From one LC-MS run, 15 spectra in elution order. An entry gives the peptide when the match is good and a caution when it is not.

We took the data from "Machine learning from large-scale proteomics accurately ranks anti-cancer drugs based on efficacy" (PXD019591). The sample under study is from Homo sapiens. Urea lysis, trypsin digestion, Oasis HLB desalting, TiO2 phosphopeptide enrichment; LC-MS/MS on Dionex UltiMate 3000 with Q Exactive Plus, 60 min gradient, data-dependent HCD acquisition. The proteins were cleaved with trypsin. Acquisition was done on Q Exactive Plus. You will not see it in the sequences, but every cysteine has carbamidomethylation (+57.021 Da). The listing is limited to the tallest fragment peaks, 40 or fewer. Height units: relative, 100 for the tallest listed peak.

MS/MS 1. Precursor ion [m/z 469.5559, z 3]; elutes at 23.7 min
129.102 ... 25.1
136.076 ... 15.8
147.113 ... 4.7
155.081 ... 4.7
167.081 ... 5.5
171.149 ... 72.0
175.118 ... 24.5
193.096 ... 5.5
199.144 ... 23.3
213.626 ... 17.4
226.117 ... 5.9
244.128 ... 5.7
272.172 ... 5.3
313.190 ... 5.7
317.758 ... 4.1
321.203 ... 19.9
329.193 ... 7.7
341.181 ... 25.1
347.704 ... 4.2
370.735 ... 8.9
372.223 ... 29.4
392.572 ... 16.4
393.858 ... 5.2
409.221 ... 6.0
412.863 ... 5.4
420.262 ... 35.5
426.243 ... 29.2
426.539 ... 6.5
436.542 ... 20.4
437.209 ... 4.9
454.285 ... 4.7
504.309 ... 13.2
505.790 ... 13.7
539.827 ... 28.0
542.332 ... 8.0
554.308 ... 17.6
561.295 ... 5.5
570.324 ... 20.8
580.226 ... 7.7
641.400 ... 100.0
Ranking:
  RSQAGVS[Phospho]SGAPPGR, about even, 40%
  RSQAGVSS[Phospho]GAPPGR, less likely, 30%
  RS[Phospho]QAGVSSGAPPGR, less likely, 20%
Same sequence; the site is what is uncertain.
Taxon: Homo sapiens
Identified fragments under the best match:
y_1: 175.118
y_4^2: 213.626
y_3: 329.193
y_4-NH3: 409.221
y_4: 426.243
y_6: 554.308

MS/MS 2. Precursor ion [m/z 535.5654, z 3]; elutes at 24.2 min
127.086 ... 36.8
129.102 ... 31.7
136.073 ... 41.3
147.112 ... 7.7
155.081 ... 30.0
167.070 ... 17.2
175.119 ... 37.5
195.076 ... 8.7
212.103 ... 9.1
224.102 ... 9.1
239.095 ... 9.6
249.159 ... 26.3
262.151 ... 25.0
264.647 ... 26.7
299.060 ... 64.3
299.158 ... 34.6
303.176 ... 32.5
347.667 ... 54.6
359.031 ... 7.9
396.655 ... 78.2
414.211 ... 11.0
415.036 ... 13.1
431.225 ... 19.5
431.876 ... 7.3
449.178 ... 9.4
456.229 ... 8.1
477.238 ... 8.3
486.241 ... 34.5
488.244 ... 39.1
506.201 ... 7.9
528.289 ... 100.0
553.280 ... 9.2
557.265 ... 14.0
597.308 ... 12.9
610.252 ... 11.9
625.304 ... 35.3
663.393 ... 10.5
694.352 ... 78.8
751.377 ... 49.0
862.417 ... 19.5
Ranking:
  GPGGSQGSQGPS[Phospho]PQGAR, almost certain, 99%
Bonds covered: 5 of 16
Taxon: Homo sapiens
Identified fragments:
a_2: 127.086
b_2: 155.081
y_1: 175.119
b_3: 212.103
y_5^2: 264.647
y_6-H3PO4^2: 299.158
y_3: 303.176
y_4-NH3: 414.211
y_5: 528.289
y_6-H3PO4: 597.308
b_8-H2O: 610.252
y_7-H3PO4: 694.352
y_8-H3PO4: 751.377

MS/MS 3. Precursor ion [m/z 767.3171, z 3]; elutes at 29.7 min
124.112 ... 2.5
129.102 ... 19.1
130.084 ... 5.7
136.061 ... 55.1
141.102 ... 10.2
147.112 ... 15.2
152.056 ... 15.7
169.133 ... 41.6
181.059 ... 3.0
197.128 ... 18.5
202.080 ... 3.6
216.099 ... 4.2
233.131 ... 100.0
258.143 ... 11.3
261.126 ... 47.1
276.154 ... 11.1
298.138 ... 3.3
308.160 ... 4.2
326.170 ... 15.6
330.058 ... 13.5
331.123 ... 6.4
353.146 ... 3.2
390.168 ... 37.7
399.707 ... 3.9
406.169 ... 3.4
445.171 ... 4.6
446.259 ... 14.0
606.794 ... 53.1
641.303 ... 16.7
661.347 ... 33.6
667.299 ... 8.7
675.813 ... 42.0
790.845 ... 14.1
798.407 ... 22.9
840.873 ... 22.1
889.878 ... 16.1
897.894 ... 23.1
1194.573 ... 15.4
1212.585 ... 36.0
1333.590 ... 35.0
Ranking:
  M[Oxidation]LENTDNSS[Phospho]PSTEHSQGLEK, highly likely, 95%
Bonds covered: 8 of 19
Taxon: Homo sapiens
Identified fragments:
y_1-H2O: 129.102
y_1-NH3: 130.084
y_1: 147.112
b_2-CH4SO: 197.128
internal NS: 202.080
internal NT: 216.099
a_2: 233.131
y_2-H2O: 258.143
b_2: 261.126
y_2: 276.154
b_3-CH4SO: 326.170
internal NTD: 331.123
b_3: 390.168
y_7^2: 399.707
y_4: 446.259
y_11^2: 606.794
y_12-H3PO4^2: 641.303
y_6: 661.347
y_7: 798.407
y_11-H2O: 1194.573
y_11: 1212.585

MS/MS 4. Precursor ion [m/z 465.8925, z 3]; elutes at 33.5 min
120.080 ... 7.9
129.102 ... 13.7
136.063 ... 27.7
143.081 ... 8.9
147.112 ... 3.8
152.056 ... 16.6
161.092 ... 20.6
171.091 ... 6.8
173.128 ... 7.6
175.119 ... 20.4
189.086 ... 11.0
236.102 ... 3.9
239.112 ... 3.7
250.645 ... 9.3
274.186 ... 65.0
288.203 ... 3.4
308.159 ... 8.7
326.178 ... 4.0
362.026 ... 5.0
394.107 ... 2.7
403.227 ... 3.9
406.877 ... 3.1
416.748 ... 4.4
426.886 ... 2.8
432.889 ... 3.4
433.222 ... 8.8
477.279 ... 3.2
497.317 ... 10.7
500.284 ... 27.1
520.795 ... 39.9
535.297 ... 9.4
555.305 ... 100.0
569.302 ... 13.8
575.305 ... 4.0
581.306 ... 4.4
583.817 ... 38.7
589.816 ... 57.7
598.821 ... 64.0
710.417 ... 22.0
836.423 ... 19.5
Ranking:
  TSS[Phospho]SSRPLPEVR, almost certain, 98%
Bonds covered: 8 of 11
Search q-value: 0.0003
Taxon: Homo sapiens
Identified fragments:
a_2: 161.092
y_1: 175.119
b_2: 189.086
y_4^2: 250.645
y_2: 274.186
y_3: 403.227
y_8^2: 477.279
y_4: 500.284
y_9^2: 520.795
y_10-H3PO4^2: 555.305
y_11-H3PO4^2: 598.821
y_6: 710.417

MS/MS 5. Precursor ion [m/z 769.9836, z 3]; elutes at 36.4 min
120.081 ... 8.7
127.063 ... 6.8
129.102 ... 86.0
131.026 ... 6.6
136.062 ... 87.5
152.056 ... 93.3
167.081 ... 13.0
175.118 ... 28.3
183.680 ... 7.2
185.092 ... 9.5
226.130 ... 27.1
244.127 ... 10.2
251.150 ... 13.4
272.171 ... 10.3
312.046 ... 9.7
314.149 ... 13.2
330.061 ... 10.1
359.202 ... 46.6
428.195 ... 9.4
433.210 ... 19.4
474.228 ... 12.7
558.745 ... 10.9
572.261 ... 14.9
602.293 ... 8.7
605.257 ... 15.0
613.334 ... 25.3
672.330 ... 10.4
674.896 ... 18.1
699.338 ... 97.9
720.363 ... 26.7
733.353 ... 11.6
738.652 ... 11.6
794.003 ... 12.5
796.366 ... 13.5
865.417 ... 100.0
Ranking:
  KTEMDKSPFNS[Phospho]PS[Phospho]PQDSPR, about even, 60%
  KTEMDKS[Phospho]PFNSPS[Phospho]PQDSPR, about even, 40%
Same sequence; the site is what is uncertain.
Taxon: Homo sapiens
Identified fragments under the best match:
immonium F: 120.081
y_1: 175.118
y_2: 272.171
y_3: 359.202
y_8-H3PO4^2: 433.210
y_4: 474.228
y_5: 602.293
b_5: 605.257
y_6: 699.338
b_6: 733.353
y_8-H3PO4: 865.417

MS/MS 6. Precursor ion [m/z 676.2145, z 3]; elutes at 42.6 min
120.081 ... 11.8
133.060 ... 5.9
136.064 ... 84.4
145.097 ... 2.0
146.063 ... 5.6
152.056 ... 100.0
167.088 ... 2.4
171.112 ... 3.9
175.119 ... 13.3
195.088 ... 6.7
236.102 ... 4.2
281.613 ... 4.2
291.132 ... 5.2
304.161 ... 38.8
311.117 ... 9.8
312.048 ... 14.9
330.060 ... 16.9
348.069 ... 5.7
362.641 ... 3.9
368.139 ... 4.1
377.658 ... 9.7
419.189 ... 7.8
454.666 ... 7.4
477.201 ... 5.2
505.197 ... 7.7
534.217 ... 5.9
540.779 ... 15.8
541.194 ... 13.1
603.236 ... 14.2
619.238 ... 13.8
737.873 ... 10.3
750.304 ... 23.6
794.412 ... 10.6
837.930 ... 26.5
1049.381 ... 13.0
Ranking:
  [Acetyl]-MHGHGGYDS[Phospho]DFS[Phospho]DDER, almost certain, 98%
Bonds covered: 9 of 15
Taxon: Homo sapiens
Identified fragments:
immonium F: 120.081
a_1: 146.063
y_1: 175.119
b_5^2: 281.613
y_2: 304.161
b_2: 311.117
b_3: 368.139
y_3: 419.189
a_4: 477.201
b_4: 505.197
y_4: 534.217
b_10-H3PO4^2: 541.194
y_5-H3PO4: 603.236
b_6: 619.238
y_6-H3PO4: 750.304

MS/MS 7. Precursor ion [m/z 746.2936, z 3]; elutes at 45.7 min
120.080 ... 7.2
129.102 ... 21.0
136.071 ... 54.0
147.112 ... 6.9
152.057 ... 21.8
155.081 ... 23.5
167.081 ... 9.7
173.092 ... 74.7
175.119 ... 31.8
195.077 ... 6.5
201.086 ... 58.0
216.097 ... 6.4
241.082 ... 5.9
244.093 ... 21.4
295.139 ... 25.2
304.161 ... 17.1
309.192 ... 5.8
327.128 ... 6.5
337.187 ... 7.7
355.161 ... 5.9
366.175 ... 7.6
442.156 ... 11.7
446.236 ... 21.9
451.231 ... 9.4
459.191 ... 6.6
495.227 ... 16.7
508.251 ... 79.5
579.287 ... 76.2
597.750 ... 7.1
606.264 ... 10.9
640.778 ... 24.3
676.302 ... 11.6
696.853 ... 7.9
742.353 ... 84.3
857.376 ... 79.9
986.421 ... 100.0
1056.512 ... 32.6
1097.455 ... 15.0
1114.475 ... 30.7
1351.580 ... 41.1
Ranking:
  AEENTDQAS[Phospho]PQEDYAGFER, almost certain, 99%
Bonds covered: 11 of 18
Taxon: Homo sapiens
Identified fragments:
immonium F: 120.080
a_2: 173.092
y_1: 175.119
b_2: 201.086
internal NT: 216.097
internal EN: 244.093
y_2: 304.161
internal PQE: 355.161
y_3: 451.231
y_4: 508.251
y_5: 579.287
y_10-NH3^2: 597.750
y_10^2: 606.264
y_11-H3PO4^2: 640.778
y_12-H3PO4^2: 676.302
y_6: 742.353
y_7: 857.376
y_8: 986.421
y_9-NH3: 1097.455
y_9: 1114.475
y_12-H3PO4: 1351.580

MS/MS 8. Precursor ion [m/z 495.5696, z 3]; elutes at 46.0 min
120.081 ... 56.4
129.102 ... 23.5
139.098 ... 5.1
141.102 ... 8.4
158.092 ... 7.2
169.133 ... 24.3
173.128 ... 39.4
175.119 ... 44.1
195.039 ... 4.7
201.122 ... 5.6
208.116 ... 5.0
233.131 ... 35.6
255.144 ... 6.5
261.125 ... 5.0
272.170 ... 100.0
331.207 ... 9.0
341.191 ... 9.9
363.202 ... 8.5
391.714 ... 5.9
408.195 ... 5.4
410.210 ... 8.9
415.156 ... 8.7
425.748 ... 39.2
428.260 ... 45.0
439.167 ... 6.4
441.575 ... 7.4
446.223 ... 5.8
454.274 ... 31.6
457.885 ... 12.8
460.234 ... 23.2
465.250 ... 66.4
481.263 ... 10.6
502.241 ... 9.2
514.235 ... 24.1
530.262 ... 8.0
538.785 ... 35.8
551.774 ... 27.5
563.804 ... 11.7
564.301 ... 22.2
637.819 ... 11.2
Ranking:
  M[Oxidation]IFEGPNKLS[Phospho]PR, almost certain, 99%
Bonds covered: 6 of 11
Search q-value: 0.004
Taxon: Homo sapiens
Identified fragments:
immonium F: 120.081
y_1-NH3: 158.092
y_1: 175.119
a_2: 233.131
y_2-NH3: 255.144
b_2: 261.125
y_2: 272.170
y_3-H3PO4: 341.191
b_3: 408.195
y_8-H3PO4^2: 425.748
y_3: 439.167
y_7^2: 446.223
y_4-H3PO4: 454.274
y_10-H3PO4^2: 563.804

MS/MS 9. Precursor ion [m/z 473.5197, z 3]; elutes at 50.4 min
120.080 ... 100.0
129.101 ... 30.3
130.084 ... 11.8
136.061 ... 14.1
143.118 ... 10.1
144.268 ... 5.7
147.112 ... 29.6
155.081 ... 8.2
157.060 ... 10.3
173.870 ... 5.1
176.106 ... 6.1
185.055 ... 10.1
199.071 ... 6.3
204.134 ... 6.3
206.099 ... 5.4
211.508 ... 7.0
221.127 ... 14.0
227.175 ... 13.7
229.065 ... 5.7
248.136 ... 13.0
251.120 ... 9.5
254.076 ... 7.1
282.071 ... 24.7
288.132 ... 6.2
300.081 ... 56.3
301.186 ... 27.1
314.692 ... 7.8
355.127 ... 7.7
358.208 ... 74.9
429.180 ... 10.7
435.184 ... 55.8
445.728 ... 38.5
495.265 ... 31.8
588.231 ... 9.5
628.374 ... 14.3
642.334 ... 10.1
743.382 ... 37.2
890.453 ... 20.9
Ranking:
  S[Phospho]DDMFTFHGPGK, almost certain, 99%
Bonds covered: 8 of 11
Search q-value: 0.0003
Taxon: Homo sapiens
Identified fragments:
immonium F: 120.080
y_1-H2O: 129.101
y_1-NH3: 130.084
y_1: 147.112
internal GP: 155.081
b_2-H3PO4: 185.055
y_2: 204.134
y_5^2: 248.136
b_3-H3PO4: 300.081
y_3: 301.186
y_4: 358.208
y_8^2: 445.728
y_5: 495.265
y_6: 642.334
y_7: 743.382
y_8: 890.453

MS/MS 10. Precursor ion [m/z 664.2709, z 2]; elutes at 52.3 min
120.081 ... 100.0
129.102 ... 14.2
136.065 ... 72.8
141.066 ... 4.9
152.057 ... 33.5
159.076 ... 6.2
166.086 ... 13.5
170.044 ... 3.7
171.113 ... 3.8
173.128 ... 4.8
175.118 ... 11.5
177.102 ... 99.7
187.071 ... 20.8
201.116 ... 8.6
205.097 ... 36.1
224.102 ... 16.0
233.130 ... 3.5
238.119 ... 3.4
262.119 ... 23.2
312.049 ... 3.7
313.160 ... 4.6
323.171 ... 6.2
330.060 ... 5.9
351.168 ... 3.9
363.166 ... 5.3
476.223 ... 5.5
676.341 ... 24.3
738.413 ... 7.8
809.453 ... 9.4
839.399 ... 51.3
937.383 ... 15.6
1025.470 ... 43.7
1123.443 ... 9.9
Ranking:
  GFGEYSRS[Phospho]PTF, more likely than not, 80%
  GFGEYS[Phospho]RSPTF, less likely, 10%
  GFGEYSRSPT[Phospho]F, less likely, 10%
Same sequence; the site is what is uncertain.
Taxon: Homo sapiens
Identified fragments under the best match:
immonium F: 120.081
internal GE-CO: 159.076
y_1: 166.086
a_2: 177.102
internal GE: 187.071
b_2: 205.097
b_3: 262.119
y_6-H3PO4: 676.341
y_7-H3PO4: 839.399
y_7: 937.383
y_9-H3PO4: 1025.470
y_9: 1123.443

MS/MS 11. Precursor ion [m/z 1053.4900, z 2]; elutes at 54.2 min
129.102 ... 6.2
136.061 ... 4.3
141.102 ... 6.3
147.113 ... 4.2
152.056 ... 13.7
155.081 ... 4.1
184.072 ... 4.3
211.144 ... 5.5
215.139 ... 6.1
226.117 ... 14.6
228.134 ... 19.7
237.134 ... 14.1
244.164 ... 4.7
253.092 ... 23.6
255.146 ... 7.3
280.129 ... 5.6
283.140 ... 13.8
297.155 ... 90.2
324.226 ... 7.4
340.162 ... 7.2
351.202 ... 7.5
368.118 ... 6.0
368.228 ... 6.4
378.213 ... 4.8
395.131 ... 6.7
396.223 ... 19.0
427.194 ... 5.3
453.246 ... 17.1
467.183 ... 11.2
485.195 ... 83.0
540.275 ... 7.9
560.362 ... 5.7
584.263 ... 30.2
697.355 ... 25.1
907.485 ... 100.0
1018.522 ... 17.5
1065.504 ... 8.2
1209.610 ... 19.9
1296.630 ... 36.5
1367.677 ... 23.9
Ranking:
  INS[Phospho]VGSTASSSQPLLVHDDV, almost certain, 98%
Bonds covered: 9 of 19
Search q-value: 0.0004
Taxon: Homo sapiens
Identified fragments:
internal PL: 211.144
internal QP: 226.117
b_2: 228.134
internal VH: 237.134
internal HD: 253.092
b_3-H3PO4: 297.155
internal PLL: 324.226
internal HDD: 368.118
b_3: 395.131
b_4-H3PO4: 396.223
b_5-H3PO4: 453.246
y_4-H2O: 467.183
y_4: 485.195
b_6-H3PO4: 540.275
y_5: 584.263
y_6: 697.355
y_8: 907.485
y_9-NH3: 1018.522
y_11: 1209.610
y_12: 1296.630
y_13: 1367.677

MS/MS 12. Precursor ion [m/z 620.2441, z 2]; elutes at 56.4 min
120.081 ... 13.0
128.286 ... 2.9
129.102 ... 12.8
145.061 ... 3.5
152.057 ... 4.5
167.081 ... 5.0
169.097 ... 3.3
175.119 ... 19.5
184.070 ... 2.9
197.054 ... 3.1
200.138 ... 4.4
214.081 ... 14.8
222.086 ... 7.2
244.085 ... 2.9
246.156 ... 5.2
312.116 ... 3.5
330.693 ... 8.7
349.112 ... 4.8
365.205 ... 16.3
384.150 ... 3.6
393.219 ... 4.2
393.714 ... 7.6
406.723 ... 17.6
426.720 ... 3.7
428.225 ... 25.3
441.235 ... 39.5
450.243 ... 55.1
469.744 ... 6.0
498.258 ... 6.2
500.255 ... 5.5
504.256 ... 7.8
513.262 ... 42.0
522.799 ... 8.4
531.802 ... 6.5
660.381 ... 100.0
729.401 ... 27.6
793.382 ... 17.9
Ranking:
  SGS[Phospho]TS[Phospho]PLGFAR, more likely than not, 80%
  S[Phospho]GSTS[Phospho]PLGFAR, less likely, 10%
Same sequence; the site is what is uncertain.
Taxon: Homo sapiens
Identified fragments under the best match:
immonium F: 120.081
b_2: 145.061
y_1: 175.119
b_3-H3PO4: 214.081
y_2: 246.156
y_6^2: 330.693
y_7-H3PO4^2: 365.205
y_3: 393.219
y_4: 450.243
y_6: 660.381
y_7-H3PO4: 729.401

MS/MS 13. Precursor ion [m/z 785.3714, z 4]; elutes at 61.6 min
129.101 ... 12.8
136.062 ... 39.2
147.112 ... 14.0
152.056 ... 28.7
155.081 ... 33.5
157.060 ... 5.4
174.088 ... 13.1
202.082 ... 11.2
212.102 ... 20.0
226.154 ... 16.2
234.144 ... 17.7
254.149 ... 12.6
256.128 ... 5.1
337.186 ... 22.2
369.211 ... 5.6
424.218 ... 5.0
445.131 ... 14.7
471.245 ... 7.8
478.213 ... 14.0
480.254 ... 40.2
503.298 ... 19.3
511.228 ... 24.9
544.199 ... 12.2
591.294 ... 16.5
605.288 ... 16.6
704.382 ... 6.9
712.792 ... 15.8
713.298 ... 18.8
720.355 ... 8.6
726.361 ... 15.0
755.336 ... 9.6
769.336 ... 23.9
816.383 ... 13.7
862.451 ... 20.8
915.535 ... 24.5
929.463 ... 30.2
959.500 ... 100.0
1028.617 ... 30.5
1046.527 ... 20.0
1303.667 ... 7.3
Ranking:
  NSPMAQT[Phospho]PPCHLPNIPGVTSPGTLIEDSK, more likely than not, 80%
  NS[Phospho]PMAQTPPCHLPNIPGVTSPGTLIEDSK, less likely, 5%
Same sequence; the site is what is uncertain.
Taxon: Homo sapiens
Identified fragments under the best match:
y_1-H2O: 129.101
y_1: 147.112
a_2: 174.088
b_2: 202.082
y_2: 234.144
internal PGV: 254.149
internal PGT: 256.128
internal PGTL: 369.211
y_9-H2O^2: 471.245
y_4: 478.213
y_9^2: 480.254
y_5: 591.294
internal PPCHL: 605.288
y_6: 704.382
y_8: 862.451
y_9: 959.500
y_10: 1046.527
y_13: 1303.667

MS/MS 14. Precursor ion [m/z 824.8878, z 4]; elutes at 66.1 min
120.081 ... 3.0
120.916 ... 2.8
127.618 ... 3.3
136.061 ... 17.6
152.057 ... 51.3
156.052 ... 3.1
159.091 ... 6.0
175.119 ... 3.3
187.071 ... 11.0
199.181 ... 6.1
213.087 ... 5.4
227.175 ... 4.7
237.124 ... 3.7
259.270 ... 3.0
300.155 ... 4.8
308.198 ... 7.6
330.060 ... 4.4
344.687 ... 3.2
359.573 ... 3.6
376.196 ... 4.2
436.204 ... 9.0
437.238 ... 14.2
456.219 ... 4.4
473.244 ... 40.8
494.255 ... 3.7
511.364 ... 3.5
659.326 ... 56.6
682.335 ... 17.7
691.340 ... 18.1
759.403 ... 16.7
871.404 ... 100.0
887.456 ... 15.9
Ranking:
  ILPPLEGPPAQAS[Phospho]PSSTMLGEGSQPDWPGGSR, less likely, 35%
  ILPPLEGPPAQASPSSTMLGEGS[Phospho]QPDWPGGSR, less likely, 10%
  ILPPLEGPPAQASPS[Phospho]STMLGEGSQPDWPGGSR, less likely, 5%
  ILPPLEGPPAQASPSS[Phospho]TMLGEGSQPDWPGGSR, less likely, 5%
Same sequence; the site is what is uncertain.
Identified fragments under the best match:
immonium W: 159.091
y_1: 175.119
internal EG: 187.071
a_2: 199.181
internal PD: 213.087
b_2: 227.175
y_5^2: 237.124
internal LEG: 300.155
internal LPP: 308.198
y_4: 376.196
y_8^2: 436.204
internal PPLE: 437.238
y_5-NH3: 456.219
y_5: 473.244
y_6: 659.326
y_8: 871.404

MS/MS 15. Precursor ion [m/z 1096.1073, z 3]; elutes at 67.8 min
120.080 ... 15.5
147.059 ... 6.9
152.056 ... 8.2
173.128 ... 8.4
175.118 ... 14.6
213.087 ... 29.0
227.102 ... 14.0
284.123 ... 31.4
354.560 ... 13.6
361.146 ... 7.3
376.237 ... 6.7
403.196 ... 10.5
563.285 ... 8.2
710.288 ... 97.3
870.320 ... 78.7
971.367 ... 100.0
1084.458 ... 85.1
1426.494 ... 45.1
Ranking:
  [Gln->pyro-Glu]-QGTPEASGHDENGT[Phospho]PDAFSQLLTCPYCDR, less likely, 20%
  [Gln->pyro-Glu]-QGT[Phospho]PEASGHDENGTPDAFSQLLTCPYCDR, less likely, 15%
  [Gln->pyro-Glu]-QGTPEASGHDENGTPDAFS[Phospho]QLLTCPYCDR, less likely, 15%
  [Gln->pyro-Glu]-QGTPEAS[Phospho]GHDENGTPDAFSQLLTCPYCDR, less likely, 10%
Same sequence; the site is what is uncertain.
Identified fragments under the best match:
immonium F: 120.080
y_1: 175.118
internal PD: 213.087
internal PE: 227.102
internal PDA: 284.123
y_5: 710.288
y_6: 870.320
y_7: 971.367
y_8: 1084.458
b_14-H2O: 1426.494